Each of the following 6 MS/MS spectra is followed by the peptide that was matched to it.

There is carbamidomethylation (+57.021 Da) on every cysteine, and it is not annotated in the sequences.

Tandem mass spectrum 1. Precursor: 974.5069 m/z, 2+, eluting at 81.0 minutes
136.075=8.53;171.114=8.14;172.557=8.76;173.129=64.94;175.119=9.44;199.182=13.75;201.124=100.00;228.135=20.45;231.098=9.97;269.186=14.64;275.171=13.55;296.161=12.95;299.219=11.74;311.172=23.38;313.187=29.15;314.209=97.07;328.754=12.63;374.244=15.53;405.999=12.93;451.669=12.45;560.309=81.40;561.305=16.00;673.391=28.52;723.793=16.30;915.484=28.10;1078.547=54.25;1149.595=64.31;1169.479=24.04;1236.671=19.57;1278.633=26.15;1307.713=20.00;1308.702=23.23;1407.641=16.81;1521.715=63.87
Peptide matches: {"SLLLNEEAYNQLGEVQK": "99%"}
Chemical formula: C85H138N22O30 | Calculated monoisotopic mass: 1946.9949 Da | Intensity explained: 69% | From protein: HEAT repeat-containing protein 5A (HEATR5A, Q86XA9)
Annotated peaks: 201.12 -> b2 | 314.21 -> b3 | 560.31 -> y5 | 173.13 -> a2 | 1149.60 -> y10 | 1521.72 -> y13 | 1078.55 -> y9 | 673.39 -> y6 | 915.48 -> y8 | 1278.63 -> y11 | 228.14 -> int LN | 374.24 -> y3 | 275.17 -> y2 | 136.08 -> Y immonium | 171.11 -> int LG

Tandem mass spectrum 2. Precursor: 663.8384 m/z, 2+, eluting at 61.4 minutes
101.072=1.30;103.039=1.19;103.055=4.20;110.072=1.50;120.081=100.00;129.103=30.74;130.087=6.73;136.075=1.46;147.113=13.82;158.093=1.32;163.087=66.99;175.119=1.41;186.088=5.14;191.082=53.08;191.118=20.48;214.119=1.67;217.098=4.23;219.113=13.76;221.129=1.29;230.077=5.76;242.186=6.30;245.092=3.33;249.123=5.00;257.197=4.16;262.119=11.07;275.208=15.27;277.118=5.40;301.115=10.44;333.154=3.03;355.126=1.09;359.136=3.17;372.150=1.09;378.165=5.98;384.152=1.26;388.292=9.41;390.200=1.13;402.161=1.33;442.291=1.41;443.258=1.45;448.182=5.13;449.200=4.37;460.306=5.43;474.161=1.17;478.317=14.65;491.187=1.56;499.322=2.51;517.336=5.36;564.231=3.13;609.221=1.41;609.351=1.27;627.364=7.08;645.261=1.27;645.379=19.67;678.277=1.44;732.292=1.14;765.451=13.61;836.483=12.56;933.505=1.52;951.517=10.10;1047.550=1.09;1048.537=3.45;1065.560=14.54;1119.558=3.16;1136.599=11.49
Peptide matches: {"(carb)-FANDATFEIKK": "99%"}
Chemical formula: C60H91N15O19 | Calculated monoisotopic mass: 1325.6616 Da | Intensity explained: 77% | From protein: Pyruvate dehydrogenase E1 component subunit alpha, somatic form, mitochondrial (PDHA1, P08559)
Annotated peaks: 120.08 -> F immonium | 163.09 -> a1 | 191.08 -> b1 | 129.10 -> y1-H2O | 275.21 -> y2 | 1065.56 -> y9 | 147.11 -> y1 | 765.45 -> y6 | 836.48 -> y7 | 1136.60 -> y10 | 262.12 -> b2 | 301.12 -> int AND | 951.52 -> y8 | 388.29 -> y3 | 130.09 -> y1-NH3 | 242.19 -> int IK | 378.17 -> int TFE | 230.08 -> int ND | 277.12 -> int FE | 517.34 -> y4 | 186.09 -> int AN | 249.12 -> int TF | 257.20 -> y2-H2O | 1048.54 -> y9-NH3 | 359.14 -> b3-NH3 | 499.32 -> y4-H2O | 491.19 -> b4 | 933.51 -> y8-H2O | 402.16 -> int NDAT | 158.09 -> int AN-CO | 221.13 -> int TF-CO | 645.26 -> b6-H2O | 474.16 -> b4-NH3 | 390.20 -> int FEI | 372.15 -> int ANDA | 1047.55 -> y9-H2O

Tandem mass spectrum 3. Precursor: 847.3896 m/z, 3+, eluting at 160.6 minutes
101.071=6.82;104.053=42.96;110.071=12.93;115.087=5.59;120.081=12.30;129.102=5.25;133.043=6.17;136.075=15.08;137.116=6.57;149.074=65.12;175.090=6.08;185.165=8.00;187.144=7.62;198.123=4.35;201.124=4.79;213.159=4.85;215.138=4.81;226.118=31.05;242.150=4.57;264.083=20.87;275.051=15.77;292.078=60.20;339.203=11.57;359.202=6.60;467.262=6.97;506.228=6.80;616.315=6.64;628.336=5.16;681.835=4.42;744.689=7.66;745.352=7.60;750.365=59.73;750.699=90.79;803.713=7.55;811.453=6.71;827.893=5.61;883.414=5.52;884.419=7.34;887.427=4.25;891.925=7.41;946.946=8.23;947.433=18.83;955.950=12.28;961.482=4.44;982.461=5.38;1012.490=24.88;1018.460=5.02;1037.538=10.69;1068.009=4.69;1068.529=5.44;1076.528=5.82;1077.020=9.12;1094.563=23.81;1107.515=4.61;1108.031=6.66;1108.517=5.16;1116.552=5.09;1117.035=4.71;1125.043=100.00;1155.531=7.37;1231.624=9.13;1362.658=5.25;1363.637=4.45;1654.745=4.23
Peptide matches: {"MCPQLQQYEMHGPEGLRVGFY": "99%"}
Chemical formula: C112H166N30O32S3 | Calculated monoisotopic mass: 2539.1447 Da | Intensity explained: 74% | From protein: Alpha-2-macroglobulin (A2M, P01023)
Annotated peaks: 1125.04 -> y19(2+) | 750.70 -> y19(3+) 13C | 292.08 -> b2 | 750.37 -> y19(3+) | 104.05 -> M immonium | 226.12 -> int PQ | 1012.49 -> y17(2+) | 1094.56 -> y10 | 264.08 -> a2 | 947.43 -> y16-NH3(2+) | 136.08 -> Y immonium | 110.07 -> H immonium | 120.08 -> F immonium | 955.95 -> y16(2+) | 339.20 -> int PQL | 1037.54 -> y9 | 1231.62 -> y11 | 1077.02 -> y18(2+) 13C | 946.95 -> y16-H2O(2+) | 803.71 -> y20(3+) | 891.93 -> y15(2+) | 467.26 -> int PQLQ | 101.07 -> Q immonium | 811.45 -> y7 | 616.32 -> y11(2+) | 133.04 -> C(cam) immonium | 1076.53 -> y18(2+) | 827.89 -> y14(2+) | 883.41 -> y15-NH3(2+) | 1362.66 -> y12 | 1116.55 -> y19-NH3(2+) | 1068.01 -> y18-NH3(2+) | 242.15 -> int QL | 681.84 -> y12(2+) | 198.12 -> int PQ-CO | 1654.75 -> y14

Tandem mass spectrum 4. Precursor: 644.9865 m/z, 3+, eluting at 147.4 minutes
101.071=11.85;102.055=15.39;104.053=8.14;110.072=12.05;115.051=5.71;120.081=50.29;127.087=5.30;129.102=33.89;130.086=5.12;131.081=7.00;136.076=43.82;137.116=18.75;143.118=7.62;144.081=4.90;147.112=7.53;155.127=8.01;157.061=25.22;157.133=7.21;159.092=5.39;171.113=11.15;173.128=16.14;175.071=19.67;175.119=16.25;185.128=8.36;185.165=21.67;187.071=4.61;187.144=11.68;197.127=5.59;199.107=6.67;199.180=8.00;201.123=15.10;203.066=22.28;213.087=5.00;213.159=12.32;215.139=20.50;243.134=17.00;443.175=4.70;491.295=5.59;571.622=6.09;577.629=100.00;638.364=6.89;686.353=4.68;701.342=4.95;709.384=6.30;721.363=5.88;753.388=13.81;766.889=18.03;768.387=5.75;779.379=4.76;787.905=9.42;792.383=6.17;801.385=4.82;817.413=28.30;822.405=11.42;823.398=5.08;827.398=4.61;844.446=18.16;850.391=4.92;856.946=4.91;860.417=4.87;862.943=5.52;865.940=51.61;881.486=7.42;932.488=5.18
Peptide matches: {"SDPTDEFFLKDFSTKR": "99%"}
Chemical formula: C87H129N21O29 | Calculated monoisotopic mass: 1931.9265 Da | Intensity explained: 42% | From protein: Collagen alpha-3(VI) chain (COL6A3, P12111)
Annotated peaks: 577.63 -> y14(3+) | 865.94 -> y14(2+) | 120.08 -> F immonium | 817.41 -> y13(2+) | 203.07 -> b2 | 175.07 -> a2 | 766.89 -> y12(2+) | 175.12 -> y1 | 102.06 -> E immonium | 753.39 -> y6 | 881.49 -> y7 | 638.36 -> y5 | 491.30 -> y4 | 443.18 -> int PTDE

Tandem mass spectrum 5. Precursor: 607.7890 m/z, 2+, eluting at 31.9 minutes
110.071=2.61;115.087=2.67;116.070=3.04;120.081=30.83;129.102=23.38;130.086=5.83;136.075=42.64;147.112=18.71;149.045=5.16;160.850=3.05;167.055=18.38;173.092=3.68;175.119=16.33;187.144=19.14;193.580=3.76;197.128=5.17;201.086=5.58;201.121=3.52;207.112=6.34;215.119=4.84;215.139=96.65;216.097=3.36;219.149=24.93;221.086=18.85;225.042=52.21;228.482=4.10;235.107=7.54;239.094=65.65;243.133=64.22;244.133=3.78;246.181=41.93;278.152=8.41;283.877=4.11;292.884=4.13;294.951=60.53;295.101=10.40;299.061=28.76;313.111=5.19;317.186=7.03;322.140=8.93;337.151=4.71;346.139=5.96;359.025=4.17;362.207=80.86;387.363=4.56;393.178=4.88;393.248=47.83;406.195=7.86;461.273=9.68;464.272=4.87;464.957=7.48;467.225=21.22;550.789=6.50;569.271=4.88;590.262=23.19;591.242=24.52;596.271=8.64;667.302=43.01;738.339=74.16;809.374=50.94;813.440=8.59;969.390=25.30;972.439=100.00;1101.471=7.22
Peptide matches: {"LEYAAAEYER": "99%"}
Chemical formula: C54H79N13O19 | Calculated monoisotopic mass: 1213.5615 Da | Intensity explained: 41% | From protein: Nephrocystin-3 (NPHP3, Q7Z494)
Annotated peaks: 972.44 -> y8 | 215.14 -> a2 | 738.34 -> y6 | 243.13 -> b2 | 809.37 -> y7 | 667.30 -> y5 | 136.08 -> Y immonium | 467.23 -> y3 | 175.12 -> y1 | 596.27 -> y4 | 406.20 -> b3 | 235.11 -> int YA | 207.11 -> int YA-CO | 201.09 -> int AE | 173.09 -> int AE-CO

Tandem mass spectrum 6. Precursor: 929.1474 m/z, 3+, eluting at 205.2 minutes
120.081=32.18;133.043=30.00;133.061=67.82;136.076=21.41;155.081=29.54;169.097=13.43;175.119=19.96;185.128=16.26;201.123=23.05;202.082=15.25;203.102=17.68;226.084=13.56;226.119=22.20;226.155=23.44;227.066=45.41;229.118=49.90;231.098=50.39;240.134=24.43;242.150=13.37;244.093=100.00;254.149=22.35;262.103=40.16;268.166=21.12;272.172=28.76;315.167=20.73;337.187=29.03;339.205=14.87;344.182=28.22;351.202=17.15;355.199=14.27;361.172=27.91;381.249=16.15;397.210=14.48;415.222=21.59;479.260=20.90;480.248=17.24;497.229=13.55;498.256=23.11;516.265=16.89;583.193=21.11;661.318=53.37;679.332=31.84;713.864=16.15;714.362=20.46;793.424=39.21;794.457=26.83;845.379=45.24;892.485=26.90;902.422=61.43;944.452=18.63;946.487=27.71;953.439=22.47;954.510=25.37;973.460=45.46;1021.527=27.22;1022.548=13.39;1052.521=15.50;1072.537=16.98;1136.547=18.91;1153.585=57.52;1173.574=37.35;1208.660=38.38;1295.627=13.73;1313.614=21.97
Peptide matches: {"TELATYPGIIVSNICPGPVQSNIVEN": "90%"}
Chemical formula: C122H197N31O41S | Calculated monoisotopic mass: 2784.4004 Da | Intensity explained: 43% | From protein: Dehydrogenase/reductase SDR family member 7 (DHRS7, Q9Y394)
Annotated peaks: 244.09 -> y2-H2O | 133.06 -> y1 | 1153.59 -> y11 | 661.32 -> b6-H2O | 231.10 -> b2 | 262.10 -> y2 | 679.33 -> b6 | 133.04 -> C(cam) immonium | 344.18 -> b3 | 361.17 -> y3 | 946.49 -> b9 | 498.26 -> b5-H2O | 254.15 -> int GPV | 1313.61 -> y12 | 415.22 -> b4 | 136.08 -> Y immonium | 268.17 -> int PGI | 479.26 -> int PGPVQ | 315.17 -> int SNI | 203.10 -> a2 | 351.20 -> int PGPV | 516.27 -> b5 | 381.25 -> int PGII | 397.21 -> b4-H2O

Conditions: The sample was sourced from Homo sapiens. Note that fragmentation was by HCD.